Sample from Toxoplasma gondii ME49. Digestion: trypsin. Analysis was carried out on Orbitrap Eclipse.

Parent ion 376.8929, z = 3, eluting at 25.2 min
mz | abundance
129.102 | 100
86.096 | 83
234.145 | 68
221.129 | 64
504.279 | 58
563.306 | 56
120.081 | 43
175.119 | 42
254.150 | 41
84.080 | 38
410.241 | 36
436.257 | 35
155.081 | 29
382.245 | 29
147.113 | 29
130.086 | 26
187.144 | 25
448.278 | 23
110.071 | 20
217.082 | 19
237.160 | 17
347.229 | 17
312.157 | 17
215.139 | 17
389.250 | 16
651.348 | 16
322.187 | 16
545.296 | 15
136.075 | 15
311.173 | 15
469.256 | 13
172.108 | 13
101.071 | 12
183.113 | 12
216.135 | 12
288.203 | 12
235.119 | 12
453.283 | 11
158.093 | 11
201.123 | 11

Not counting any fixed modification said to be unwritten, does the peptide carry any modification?
Negative.

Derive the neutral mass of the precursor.
Computed: 1127.657 Da. Method: (m/z − 1.00728) × 3.

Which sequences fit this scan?
* AKPGVIDTLSK: high

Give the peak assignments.
* 84.080 = immonium K-NH3
* 86.096 = immonium L/I
* 129.102 = y1-H2O
* 130.086 = y1-NH3
* 147.113 = y1
* 183.113 = b2-NH3
* 216.135 = y2-H2O
* 234.145 = y2
* 254.150 = internal PGV
* 347.229 = y3
* 382.245 = internal KPGV
* 436.257 = b5-NH3
* 448.278 = y4
* 453.283 = b5
* 545.296 = y5-H2O
* 563.306 = y5

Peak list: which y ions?
y1, y2, y3, y4 and y5.

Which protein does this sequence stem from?
Proteasome 26S regulatory subunit (TGME49_313410, S8ERE3), residues 835 to 845.

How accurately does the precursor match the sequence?
The calculated m/z equals 376.8923; accordingly, the error equals +1.6 ppm.

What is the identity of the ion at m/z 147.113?
m/z 147.113 is y1: the last residue (K), charge 1+.